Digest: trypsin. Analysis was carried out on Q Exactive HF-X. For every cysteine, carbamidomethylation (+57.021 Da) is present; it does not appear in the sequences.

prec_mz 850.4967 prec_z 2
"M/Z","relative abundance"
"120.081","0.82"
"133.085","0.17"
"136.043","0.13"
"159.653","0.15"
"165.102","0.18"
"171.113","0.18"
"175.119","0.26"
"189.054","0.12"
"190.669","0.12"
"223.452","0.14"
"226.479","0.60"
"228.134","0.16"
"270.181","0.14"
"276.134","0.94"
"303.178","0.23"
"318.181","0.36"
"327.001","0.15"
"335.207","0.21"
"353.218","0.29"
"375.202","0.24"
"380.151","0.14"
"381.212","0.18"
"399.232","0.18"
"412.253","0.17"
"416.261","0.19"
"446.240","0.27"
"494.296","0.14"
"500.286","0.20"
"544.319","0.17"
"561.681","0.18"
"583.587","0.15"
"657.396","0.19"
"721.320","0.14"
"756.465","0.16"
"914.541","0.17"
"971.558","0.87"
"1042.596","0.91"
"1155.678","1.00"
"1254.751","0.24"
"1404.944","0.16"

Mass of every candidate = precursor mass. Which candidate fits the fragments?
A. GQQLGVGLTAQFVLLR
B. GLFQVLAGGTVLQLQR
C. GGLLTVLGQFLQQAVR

B, which is GLFQVLAGGTVLQLQR.

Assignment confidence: 99%
Fragment matches:
120.081	imm F
171.113	b2
175.119	y1
228.134	QV internal
276.134	FQ internal
303.178	y2
318.181	b3
375.202	FQV internal
399.232	y3-NH3
412.253	QVLA internal
416.261	y3
446.240	b4
544.319	y4
657.396	y5
756.465	y6
914.541	y8
971.558	y9
1042.596	y10
1155.678	y11
1254.751	y12